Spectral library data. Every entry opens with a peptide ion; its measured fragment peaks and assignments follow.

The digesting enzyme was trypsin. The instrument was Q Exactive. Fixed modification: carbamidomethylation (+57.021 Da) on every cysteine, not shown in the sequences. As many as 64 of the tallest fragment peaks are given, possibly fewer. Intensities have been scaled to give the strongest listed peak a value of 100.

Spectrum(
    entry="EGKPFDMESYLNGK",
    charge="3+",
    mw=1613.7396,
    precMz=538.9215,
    mz=[101.0703, 102.0555, 104.0533, 110.0713, 112.0087, 120.0814, 129.1025, 130.0860, 136.0761, 142.1225, 147.1126, 159.0919, 171.1130, 175.1196, 177.1024, 186.1245, 187.1082, 187.1445, 188.0743, 199.0708, 204.1346, 205.0963, 215.1389, 217.1339, 221.1284, 223.1083, 228.1348, 233.1650, 245.1291, 249.1595, 251.1033, 256.1293, 261.0884, 283.1407, 285.2283, 297.1561, 300.1693, 301.1516, 318.1772, 360.1559, 362.1314, 377.2026, 380.1451, 396.2253, 414.2316, 431.2616, 444.2209, 477.1743, 513.2791, 541.2768, 594.3221, 599.1171, 638.2889, 639.4745, 656.3063, 664.3324, 674.3154, 681.3567, 682.3499, 788.3403, 792.3771, 816.4456, 862.4297, 1224.1581],
    intensity=[13, 50, 49, 6, 5, 58, 89, 14, 77, 3, 19, 16, 6, 5, 5, 11, 5, 100, 3, 4, 33, 6, 4, 13, 5, 32, 5, 14, 11, 5, 19, 4, 3, 14, 11, 14, 3, 29, 51, 43, 3, 12, 3, 4, 12, 39, 3, 3, 3, 15, 13, 5, 6, 3, 40, 4, 6, 25, 7, 5, 5, 5, 29, 4],
    assignment=["", "a1", "imm(M)", "", "", "imm(F)", "y1-H2O", "y1-NH3", "imm(Y)", "", "y1", "", "", "", "", "y2-H2O", "y2-NH3", "", "", "", "y2", "", "", "internal PF-CO", "", "internal SY-CO", "internal LN", "", "internal PF", "", "internal SY", "", "internal ME", "", "", "b3-H2O", "y3-H2O", "y3-NH3", "y3", "internal PFD", "", "", "internal ESY", "", "y4-NH3", "y4", "", "", "", "b5-H2O", "y5", "", "", "", "b6-H2O", "y6-NH3", "b6", "y6", "", "", "", "", "", ""]
)
Probability: 0.99

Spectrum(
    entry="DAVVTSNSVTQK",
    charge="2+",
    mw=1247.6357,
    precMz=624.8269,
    mz=[104.1499, 107.2738, 112.1781, 129.1019, 133.6698, 147.1123, 159.0772, 171.1491, 187.0718, 240.1331, 241.1189, 257.1602, 258.1447, 286.1402, 376.2183, 377.4787, 391.1161, 451.3834, 454.6549, 470.4951, 763.3959, 864.4421, 963.5046],
    intensity=[5, 5, 10, 6, 5, 8, 46, 7, 100, 7, 9, 6, 12, 60, 44, 8, 7, 6, 5, 6, 12, 62, 26],
    assignment=["", "", "", "y1-H2O", "", "y1", "a2", "", "b2", "", "", "y2-H2O", "a3", "b3", "y3", "", "", "", "", "", "y7", "y8", "y9"]
)
Probability: 0.99

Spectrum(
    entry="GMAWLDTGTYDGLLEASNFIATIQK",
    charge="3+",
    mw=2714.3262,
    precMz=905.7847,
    mz=[188.6416, 189.0698, 195.9945, 196.6301, 215.1394, 217.0826, 240.1349, 243.1343, 257.1612, 258.1243, 258.1451, 260.1061, 275.1718, 312.1555, 326.1862, 341.6039, 358.4676, 384.1516, 384.1773, 388.2555, 396.6885, 411.1155, 412.0747, 418.1919, 446.1873, 489.3054, 497.2609, 543.2584, 559.2727, 560.3413, 616.3132, 673.4242, 748.3219, 797.3030, 820.4949, 1021.5696, 1092.6025, 1201.5491, 1221.6489, 1542.6943],
    intensity=[12, 21, 10, 10, 25, 14, 16, 57, 51, 26, 53, 26, 55, 17, 11, 12, 12, 14, 44, 55, 15, 14, 11, 17, 30, 87, 40, 12, 14, 100, 16, 98, 15, 17, 53, 71, 100, 23, 61, 27],
    assignment=["", "b2", "", "", "internal TI", "internal DT", "", "internal LE", "y2-H2O", "internal AW", "y2-NH3", "b3", "y2", "", "", "", "", "", "", "y3", "", "", "", "a4", "b4", "y4", "", "", "b5", "y5", "", "y6", "", "", "y7", "y9", "y10", "", "y11", ""]
)
Probability: 0.99